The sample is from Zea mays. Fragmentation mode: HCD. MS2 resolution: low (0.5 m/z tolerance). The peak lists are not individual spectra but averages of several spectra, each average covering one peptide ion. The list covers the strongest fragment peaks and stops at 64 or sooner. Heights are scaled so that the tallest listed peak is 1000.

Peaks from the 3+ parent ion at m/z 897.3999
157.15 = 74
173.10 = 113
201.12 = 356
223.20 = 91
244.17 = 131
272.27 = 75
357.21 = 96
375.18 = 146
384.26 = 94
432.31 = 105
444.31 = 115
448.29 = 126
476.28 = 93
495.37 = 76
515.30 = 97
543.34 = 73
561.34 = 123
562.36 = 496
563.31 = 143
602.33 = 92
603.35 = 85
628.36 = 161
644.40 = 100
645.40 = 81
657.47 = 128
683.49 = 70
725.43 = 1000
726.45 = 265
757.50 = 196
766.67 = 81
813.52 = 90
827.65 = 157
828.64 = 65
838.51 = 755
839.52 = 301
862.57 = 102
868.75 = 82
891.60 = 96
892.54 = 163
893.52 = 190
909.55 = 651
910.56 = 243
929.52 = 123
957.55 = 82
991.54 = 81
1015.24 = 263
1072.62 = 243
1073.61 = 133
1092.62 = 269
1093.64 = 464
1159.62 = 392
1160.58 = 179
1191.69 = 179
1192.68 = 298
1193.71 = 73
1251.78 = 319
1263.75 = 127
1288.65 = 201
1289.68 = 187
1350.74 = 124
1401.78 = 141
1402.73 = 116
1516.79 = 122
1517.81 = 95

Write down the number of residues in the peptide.
24 amino acid residues.

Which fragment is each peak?
y1-H2O 157.15, a5 448.29, b5 476.28, y5 562.36, b7-H2O 644.40, y6 725.43, y6 isotope 726.45, b14-H2O^2+ or b8-H2O 757.50, b14^2+ 766.67, y14^2+ 827.65, y7 838.51, y7 isotope 839.52, y8-NH3 892.54, y8 909.55, y8 isotope 910.56, y17^2+ 1015.24, y9 1072.62, y9 isotope 1073.61, y10 1159.62, y10 isotope 1160.58, y22^2+ 1251.78, y11 1288.65, y12 1401.78, y13 1516.79, y13 isotope 1517.81

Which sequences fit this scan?
TSGDDSVLFDHDLESYALYDTNGR
Conf.: 0.99
Alternatives: -

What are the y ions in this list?
y5, y6, y7, y8, y9, y10, y11, y12, y13, y14, y17 and y22.

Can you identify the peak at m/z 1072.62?
The peak at m/z 1072.62 is the ion y9, which here means the last 9 residues (YALYDTNGR), charge 1+.

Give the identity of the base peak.
Assignment for m/z 725.43: y6, i.e. the last 6 residues (YDTNGR), charge 1+.